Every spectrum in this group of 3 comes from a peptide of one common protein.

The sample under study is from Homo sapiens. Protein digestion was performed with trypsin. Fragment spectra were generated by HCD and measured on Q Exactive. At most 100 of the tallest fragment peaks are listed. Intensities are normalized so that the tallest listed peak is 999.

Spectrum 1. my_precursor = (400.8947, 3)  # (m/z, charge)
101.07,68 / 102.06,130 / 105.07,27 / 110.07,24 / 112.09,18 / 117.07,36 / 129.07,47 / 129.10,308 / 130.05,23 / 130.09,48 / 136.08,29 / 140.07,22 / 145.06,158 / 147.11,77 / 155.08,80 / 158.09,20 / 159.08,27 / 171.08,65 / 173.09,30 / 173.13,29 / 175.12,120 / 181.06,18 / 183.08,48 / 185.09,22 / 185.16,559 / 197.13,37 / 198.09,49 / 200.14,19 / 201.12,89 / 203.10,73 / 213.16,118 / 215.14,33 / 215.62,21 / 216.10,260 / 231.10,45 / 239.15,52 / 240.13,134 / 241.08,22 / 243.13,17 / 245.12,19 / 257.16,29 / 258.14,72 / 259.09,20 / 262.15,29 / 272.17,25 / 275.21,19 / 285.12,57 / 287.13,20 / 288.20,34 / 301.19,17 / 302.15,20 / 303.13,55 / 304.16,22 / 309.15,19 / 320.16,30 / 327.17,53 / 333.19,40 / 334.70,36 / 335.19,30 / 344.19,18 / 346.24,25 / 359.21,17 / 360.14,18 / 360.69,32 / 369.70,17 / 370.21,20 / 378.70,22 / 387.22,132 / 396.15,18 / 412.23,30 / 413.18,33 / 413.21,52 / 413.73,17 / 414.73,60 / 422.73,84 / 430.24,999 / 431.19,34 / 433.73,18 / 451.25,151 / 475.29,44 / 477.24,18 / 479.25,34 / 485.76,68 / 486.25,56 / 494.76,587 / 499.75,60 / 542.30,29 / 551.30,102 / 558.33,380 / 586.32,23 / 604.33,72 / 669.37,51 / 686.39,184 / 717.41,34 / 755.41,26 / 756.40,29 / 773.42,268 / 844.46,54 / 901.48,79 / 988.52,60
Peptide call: VLSGASQKPASR [0.99]
Peak annotations: 430.24 is y4; 494.76 is y10²⁺; 185.16 is a2; 558.33 is y5; 773.42 is y7; 216.10 is internal SQ; 686.39 is y6; 145.06 is internal SG; 451.25 is y9²⁺; 240.13 is internal LSG-H2O; 387.22 is y7²⁺; 175.12 is y1; 213.16 is b2; 551.30 is y11²⁺; 201.12 is internal LS; 422.73 is y8²⁺; 901.48 is y9; 258.14 is internal LSG; 485.76 is y10-H2O²⁺; 101.07 is immonium Q; 988.52 is y10; 486.25 is y10-NH3²⁺; 303.13 is internal SGAS; 844.46 is y8; 413.21 is y4-NH3; 669.37 is y6-NH3; 198.09 is internal SQ-H2O; 129.07 is internal GA; 333.19 is y3; 117.07 is internal SG-CO; 334.70 is y6-H2O²⁺; 412.23 is y4-H2O; 335.19 is y6-NH3²⁺; 542.30 is y11-H2O²⁺; 257.16 is internal QK; 173.13 is internal LS-CO; 262.15 is y2; 756.40 is y7-NH3; 159.08 is internal AS; 755.41 is y7-H2O; 378.70 is y7-NH3²⁺; 215.62 is y4²⁺; 287.13 is internal ASQ; 158.09 is y1-NH3; 245.12 is y2-NH3; 344.19 is internal SQK; 112.09 is immonium R-NH3; 413.73 is y8-H2O²⁺

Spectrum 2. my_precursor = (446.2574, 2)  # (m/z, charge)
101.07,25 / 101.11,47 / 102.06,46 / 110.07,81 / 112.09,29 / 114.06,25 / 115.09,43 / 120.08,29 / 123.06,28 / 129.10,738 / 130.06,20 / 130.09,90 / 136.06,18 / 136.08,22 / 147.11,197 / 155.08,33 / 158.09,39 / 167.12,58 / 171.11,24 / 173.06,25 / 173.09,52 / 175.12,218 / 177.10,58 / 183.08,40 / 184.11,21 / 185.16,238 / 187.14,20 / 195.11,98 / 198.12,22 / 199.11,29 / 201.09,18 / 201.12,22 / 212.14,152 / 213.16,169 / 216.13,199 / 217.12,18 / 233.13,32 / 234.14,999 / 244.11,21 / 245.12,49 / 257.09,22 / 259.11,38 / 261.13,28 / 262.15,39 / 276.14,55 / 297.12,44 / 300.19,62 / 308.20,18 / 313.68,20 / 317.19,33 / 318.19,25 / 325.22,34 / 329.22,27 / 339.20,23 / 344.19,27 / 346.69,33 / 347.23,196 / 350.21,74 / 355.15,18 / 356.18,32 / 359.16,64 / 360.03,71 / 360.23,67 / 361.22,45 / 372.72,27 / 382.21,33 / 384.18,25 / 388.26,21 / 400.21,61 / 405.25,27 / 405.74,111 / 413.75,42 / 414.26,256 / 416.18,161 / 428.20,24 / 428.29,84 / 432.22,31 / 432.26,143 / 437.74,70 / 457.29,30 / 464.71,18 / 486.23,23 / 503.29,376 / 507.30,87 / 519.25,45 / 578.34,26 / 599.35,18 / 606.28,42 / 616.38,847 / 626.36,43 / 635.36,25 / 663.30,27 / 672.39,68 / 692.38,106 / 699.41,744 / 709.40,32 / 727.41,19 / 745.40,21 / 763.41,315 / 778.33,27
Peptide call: KM(+15.99)LAAVSR [0.99]
Peak annotations: 616.38 is y6; 699.41 is y7-CH4SO; 503.29 is y5; 763.41 is y7; 414.26 is precursor-CH4SO²⁺; 175.12 is y1; 212.14 is b2-CH4SO; 432.26 is y4; 350.21 is y7-CH4SO²⁺; 437.74 is precursor-NH3²⁺; 276.14 is b2; 245.12 is y2-NH3; 101.11 is a1; 361.22 is y3; 262.15 is y2; 158.09 is y1-NH3; 259.11 is b2-NH3; 325.22 is b3-CH4SO; 382.21 is y7²⁺; 112.09 is immonium R-NH3; 344.19 is y3-NH3; 745.40 is y7-H2O; 599.35 is y6-NH3

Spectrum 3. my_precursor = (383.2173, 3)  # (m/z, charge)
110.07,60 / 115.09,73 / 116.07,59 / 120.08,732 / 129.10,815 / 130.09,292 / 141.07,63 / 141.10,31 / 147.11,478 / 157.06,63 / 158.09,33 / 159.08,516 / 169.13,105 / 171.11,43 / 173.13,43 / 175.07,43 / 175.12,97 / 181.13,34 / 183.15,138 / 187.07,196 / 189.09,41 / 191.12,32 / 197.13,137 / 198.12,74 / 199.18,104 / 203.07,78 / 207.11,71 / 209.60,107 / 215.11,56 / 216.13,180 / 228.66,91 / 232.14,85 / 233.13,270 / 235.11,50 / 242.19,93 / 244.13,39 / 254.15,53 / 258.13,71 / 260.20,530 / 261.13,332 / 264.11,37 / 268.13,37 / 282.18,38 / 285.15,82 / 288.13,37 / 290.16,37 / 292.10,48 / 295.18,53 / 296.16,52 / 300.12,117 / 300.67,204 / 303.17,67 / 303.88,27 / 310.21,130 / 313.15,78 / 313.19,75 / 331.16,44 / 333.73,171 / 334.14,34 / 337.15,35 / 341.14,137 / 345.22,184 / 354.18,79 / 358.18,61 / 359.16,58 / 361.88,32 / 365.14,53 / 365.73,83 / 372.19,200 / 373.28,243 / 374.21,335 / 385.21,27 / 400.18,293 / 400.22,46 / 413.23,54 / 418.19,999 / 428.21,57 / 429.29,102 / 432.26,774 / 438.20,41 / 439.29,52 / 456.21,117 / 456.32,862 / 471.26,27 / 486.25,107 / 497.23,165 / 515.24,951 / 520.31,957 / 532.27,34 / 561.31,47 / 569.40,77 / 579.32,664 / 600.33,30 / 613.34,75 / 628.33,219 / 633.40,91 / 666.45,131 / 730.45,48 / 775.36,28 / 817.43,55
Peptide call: SKSDPIM(+15.99)LLK [0.99]
Peak annotations: 418.19 is b4; 520.31 is y4; 515.24 is b5; 456.32 is y4-CH4SO; 129.10 is y1-H2O; 260.20 is y2; 147.11 is y1; 374.21 is internal IM(+15.99)L; 400.18 is b4-H2O; 130.09 is y1-NH3; 373.28 is y3; 628.33 is b6; 216.13 is b2; 333.73 is y6-CH4SO²⁺; 497.23 is b5-H2O; 666.45 is y6-CH4SO; 300.12 is internal SDP; 209.60 is b4²⁺; 242.19 is y2-H2O; 633.40 is y5; 365.73 is y6²⁺; 285.15 is b3-H2O; 313.15 is internal KSD-H2O; 569.40 is y5-CH4SO; 198.12 is b2-H2O; 258.13 is b5²⁺; 303.17 is b3; 358.18 is internal PIM(+15.99); 428.21 is internal KSDP; 730.45 is y6; 331.16 is internal KSD; 361.88 is precursor-CH4SO³⁺; 600.33 is a6; 775.36 is b7; 471.26 is internal PIM(+15.99)L

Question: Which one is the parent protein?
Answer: Pyruvate dehydrogenase E1 component subunit alpha, somatic form, mitochondrial (PDHA1, P08559).

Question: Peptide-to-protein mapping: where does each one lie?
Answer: KMLAAVSR (3-10), VLSGASQKPASR (11-22), SKSDPIMLLK (312-321).

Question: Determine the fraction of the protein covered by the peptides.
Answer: Together they cover 30 out of 390 residues (8%).